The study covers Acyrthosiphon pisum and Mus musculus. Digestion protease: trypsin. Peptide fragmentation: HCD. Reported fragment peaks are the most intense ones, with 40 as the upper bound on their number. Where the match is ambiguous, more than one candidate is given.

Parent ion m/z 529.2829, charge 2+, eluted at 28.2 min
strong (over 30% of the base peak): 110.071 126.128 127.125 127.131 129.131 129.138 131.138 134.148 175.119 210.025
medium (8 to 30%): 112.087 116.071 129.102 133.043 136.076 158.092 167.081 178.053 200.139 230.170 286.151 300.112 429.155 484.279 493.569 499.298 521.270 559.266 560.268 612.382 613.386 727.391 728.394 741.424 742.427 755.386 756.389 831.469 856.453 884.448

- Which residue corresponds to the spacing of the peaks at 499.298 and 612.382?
  For a gap of 113.084, the match is leucine or isoleucine (L/I), with residue mass 113.084.

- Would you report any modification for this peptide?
  Yes, the peptide has carbamidomethylation on C1.

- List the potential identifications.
  C[Carbamidomethyl]RELPVQR, probability 0.99

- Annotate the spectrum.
  175.12 (y1), 499.30 (y4), 612.38 (y5), 741.42 (y6), 559.27 (b4), 755.39 (b6), 158.09 (y1-NH3), 286.15 (y2-NH3), 300.11 (b2-NH3), 429.16 (b3-NH3), 133.04 (a1), 727.39 (a6), 112.09 (Imm-R-NH3)